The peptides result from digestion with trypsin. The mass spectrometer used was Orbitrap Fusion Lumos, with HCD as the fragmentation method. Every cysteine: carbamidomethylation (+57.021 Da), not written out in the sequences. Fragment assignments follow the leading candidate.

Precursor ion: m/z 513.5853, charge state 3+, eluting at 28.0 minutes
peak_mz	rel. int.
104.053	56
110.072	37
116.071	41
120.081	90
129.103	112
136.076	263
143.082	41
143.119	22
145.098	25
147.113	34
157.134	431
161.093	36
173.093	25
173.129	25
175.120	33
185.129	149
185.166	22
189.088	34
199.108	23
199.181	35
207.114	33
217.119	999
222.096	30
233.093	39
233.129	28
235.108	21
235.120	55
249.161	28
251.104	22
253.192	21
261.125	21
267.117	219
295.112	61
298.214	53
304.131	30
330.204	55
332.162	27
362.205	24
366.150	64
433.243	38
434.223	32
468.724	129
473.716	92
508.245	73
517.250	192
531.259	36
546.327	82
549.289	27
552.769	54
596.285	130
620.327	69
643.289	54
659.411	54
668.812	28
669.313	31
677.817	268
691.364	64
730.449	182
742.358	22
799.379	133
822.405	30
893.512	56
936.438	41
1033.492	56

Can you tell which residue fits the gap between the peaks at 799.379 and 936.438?
Peak-to-peak difference 137.059; matches histidine (H), residue mass 137.059.

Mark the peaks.
157.13 a2 | 677.82 y12^2+ | 136.08 immonium Y | 517.25 y9^2+ | 185.13 b2 | 799.38 y7 | 596.29 y11^2+ | 468.72 y8^2+ | 508.25 y9-18^2+ | 104.05 immonium M | 1033.49 y9 | 235.12 internal-PH | 643.29 y5 | 552.77 y10^2+ | 936.44 y8 | 233.09 internal-YS-18 | 110.07 immonium H | 175.12 y1 | 669.31 y12-18^2+ 13C | 668.81 y12-18^2+ | 742.36 y6 | 251.10 internal-YS

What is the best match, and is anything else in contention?
ALYSAPHGVYSMSR 99%
Probable second peptide in the scan: MYAIIATGGK, charge 2, m/z 512.78; its peaks: 147.11 y1 | 295.11 b2 | 362.21 y4 | 366.15 b3 | 433.24 y5 | 546.33 y6 | 659.41 y7 | 730.45 y8 | 893.51 y9